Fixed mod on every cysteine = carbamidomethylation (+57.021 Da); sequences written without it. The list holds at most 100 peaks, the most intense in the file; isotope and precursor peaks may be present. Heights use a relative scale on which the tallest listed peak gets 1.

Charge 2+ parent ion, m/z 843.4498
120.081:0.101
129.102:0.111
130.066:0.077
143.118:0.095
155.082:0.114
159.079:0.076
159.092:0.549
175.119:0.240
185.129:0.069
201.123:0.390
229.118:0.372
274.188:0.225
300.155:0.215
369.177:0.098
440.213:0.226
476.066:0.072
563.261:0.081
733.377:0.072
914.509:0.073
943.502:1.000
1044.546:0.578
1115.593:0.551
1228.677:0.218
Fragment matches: 175.119: y1; 185.129: internal LA; 201.123: a2; 229.118: b2; 300.155: b3; 369.177: b4-18; 440.213: b5-18; 563.261: y5; 943.502: y9; 1044.546: y10; 1115.593: y11; 1228.677: y12
Sequences that fit: {"DLASALATPIAVGEAMR": "99%"}
Mass error: +1.9 ppm; Matched intensity: 72%; Backbone bonds with an ion: 8 of 16; Order not fixed by the main ion series: D1-L2, S4-A5, P9-V12, G13-M16

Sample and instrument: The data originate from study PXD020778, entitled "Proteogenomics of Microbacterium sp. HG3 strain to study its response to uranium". Derived from Microbacterium sp. Sample details: strain: HG3. Proteins were proteolysed with trypsin. What were the spectra measured on? Q Exactive HF.